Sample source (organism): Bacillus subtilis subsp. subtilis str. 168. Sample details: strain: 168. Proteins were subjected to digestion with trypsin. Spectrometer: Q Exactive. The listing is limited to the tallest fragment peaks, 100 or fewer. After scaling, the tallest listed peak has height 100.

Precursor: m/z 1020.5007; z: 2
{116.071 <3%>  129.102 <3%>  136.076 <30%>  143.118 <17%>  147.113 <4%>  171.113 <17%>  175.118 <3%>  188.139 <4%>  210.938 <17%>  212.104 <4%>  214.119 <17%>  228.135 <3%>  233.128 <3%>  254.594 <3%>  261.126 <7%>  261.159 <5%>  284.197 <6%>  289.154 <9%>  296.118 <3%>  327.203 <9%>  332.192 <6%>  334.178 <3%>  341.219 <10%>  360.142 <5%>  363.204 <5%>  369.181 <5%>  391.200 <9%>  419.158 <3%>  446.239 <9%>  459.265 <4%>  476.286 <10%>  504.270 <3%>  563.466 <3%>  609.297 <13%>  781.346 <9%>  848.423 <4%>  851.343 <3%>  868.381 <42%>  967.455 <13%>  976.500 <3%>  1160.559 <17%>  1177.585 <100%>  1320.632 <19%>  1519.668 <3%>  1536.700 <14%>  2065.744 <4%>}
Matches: none found
Neutral mass: 2038.987 Da